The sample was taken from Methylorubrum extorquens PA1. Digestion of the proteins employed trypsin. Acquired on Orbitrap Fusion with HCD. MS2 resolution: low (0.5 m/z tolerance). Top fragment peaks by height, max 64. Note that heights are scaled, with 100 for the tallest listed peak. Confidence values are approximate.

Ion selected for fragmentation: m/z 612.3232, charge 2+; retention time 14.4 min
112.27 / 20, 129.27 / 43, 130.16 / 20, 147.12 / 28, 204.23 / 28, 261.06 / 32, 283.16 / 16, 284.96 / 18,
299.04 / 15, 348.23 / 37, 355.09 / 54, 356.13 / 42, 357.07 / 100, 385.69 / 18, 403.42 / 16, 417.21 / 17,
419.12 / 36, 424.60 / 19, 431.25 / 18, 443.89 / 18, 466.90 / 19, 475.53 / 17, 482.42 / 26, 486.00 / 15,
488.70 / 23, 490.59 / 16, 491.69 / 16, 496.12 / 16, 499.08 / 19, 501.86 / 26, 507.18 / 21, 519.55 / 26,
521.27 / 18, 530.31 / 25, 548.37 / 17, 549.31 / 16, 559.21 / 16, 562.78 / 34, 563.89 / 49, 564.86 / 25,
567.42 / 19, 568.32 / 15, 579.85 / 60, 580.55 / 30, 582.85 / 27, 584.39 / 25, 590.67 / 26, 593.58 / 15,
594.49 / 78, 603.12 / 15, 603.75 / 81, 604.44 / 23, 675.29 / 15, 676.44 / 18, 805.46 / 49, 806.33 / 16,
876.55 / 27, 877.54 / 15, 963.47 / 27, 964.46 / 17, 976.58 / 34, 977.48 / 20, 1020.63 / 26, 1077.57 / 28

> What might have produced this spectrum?
RAITAYEASGGK
Estimated probability: 99%

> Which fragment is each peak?
147.12 y1, 204.23 y2, 261.06 y3, 348.23 y4, 419.12 y5, 548.37 y6, 499.08 y10++, 676.44 b6, 805.46 b7, 876.55 b8, 963.47 b9, 1020.63 b10, 1077.57 b11, 129.27 a1 or y1-H2O, 530.31 y6-H2O or b11-H2O++, 603.75 parent-H2O++, 806.33 b7 isotope, 877.54 b8 isotope, 964.46 b9 isotope

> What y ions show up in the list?
y1, y2, y3, y4, y5, y6 and y10.

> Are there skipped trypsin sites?
The sequence shows 1: after R1.